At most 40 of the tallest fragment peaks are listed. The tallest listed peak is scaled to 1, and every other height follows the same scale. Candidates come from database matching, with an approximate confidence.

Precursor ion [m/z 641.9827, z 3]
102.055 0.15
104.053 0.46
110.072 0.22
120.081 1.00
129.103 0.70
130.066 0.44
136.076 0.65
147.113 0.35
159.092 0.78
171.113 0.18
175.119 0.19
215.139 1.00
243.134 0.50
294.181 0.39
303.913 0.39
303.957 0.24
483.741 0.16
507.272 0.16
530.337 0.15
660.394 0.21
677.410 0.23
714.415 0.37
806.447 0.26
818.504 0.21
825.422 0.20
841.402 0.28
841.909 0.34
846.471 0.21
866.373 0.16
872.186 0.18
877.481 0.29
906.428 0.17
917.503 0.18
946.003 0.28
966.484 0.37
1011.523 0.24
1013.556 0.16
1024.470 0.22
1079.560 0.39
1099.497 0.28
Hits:
  LEFQGHILEDWFDFK 90%
Modified residues: none; Formula: C93H126N20O25; Calculated monoisotopic mass: 1922.9203 Da; Precursor mass error: +3.1 ppm; Explained intensity: 46%; Backbone bonds with an ion: 4 of 14; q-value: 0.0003; Protein match: 2'-5'-oligoadenylate synthase-like protein 1 (Oasl1, Q8VI94); Protein positions: 472-486; Species: Mus musculus; Observed mass: 1922.926 Da; Order not fixed by the main ion series: L1-E2, F3-I7, L8-D13
Peaks accounted for: {"y1": 147.113, "y2": 294.181, "y8": 1099.497, "y13++": 841.402, "b2": 243.134, "b7": 825.422, "y1-H2O": 129.103, "a2": 215.139, "E immonium": 102.055, "H immonium": 110.072, "F immonium": 120.081, "W immonium": 159.092, "y13++ iso1": 841.909}
Probable co-eluting peptide: KGAVSSALYMAWLEALSK/3 at m/z 642.35, with y6 660.394, b8 714.415, y7 846.471, b9 877.481, y8 917.503, b11 1079.560

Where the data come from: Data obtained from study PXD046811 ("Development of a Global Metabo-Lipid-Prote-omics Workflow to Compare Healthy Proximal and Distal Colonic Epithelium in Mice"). In terms of species, the sample is from Mus musculus. The sample: genotype: wild type; health: healthy. Digestion was done with trypsin. The mass spectrometer used was Q Exactive HF-X, with HCD as the fragmentation method.